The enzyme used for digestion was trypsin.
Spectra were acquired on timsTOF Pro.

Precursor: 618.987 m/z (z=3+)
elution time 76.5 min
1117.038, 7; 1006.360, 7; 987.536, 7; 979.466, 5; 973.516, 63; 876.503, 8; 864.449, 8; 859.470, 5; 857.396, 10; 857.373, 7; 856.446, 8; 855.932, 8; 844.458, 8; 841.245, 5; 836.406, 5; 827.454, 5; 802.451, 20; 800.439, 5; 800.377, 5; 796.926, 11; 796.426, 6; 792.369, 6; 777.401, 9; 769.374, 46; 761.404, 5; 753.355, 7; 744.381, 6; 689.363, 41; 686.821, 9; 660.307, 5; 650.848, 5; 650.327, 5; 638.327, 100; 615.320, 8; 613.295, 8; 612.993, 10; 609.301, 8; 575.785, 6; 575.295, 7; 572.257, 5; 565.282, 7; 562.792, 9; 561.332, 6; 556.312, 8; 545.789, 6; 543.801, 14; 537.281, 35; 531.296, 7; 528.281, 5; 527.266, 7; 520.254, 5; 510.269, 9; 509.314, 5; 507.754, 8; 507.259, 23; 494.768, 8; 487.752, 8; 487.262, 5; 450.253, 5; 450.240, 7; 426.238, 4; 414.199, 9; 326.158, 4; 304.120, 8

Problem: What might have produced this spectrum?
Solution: KNAFVEIGNLMTSFQR
Conf.: 99%
Also possible: n/a

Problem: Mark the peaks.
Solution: 450.24 -> y(3), 537.28 -> y(4), 638.33 -> y(5), 769.37 -> y(6), 527.27 -> y(9)^2+, 689.36 -> b(6), 802.45 -> b(7), 859.47 -> b(8), 973.52 -> b(9), 487.26 -> b(9)^2+, 543.80 -> b(10)^2+, 520.25 -> y(4)-NH3, 864.45 -> y(7)-H2O, 979.47 -> y(8)-NH3, 575.30 -> y(10)-NH3^2+, 650.85 -> b(12)-H2O^2+, 612.99 -> precursor-H2O^3+, 414.20 -> internal-EIGN

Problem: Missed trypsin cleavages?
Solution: 1 missed, following K1.

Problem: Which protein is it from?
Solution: Uncharacterized membrane protein YccC (SAMN05444388_105274, A0A1M5P8F5), residues 580 to 595 (not unique: other genes encoding it, 1).